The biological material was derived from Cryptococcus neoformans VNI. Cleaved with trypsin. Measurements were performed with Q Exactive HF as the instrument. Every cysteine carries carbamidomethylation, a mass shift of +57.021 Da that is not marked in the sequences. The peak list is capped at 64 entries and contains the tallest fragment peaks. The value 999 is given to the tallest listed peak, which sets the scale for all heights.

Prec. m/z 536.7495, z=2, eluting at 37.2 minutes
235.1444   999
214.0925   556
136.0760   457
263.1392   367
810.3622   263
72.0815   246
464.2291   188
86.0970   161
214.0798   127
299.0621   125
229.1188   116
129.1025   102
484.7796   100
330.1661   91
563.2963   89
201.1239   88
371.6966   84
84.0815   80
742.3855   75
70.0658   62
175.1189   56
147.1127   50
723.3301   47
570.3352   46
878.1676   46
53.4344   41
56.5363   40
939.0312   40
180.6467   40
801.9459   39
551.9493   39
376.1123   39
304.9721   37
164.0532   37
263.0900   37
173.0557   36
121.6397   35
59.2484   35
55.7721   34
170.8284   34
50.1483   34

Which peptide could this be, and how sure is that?
YVSCVGMTR - 0.99

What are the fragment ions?
72.0815 immonium V | 136.0760 immonium Y | 175.1189 y1 | 235.1444 a2 | 263.1392 b2 | 464.2291 y4 | 563.2963 y5 | 723.3301 y6 | 810.3622 y7

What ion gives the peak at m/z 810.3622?
The ion y7 accounts for m/z 810.3622: the last 7 residues (SCVGMTR), charge 1+.

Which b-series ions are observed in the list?
b2.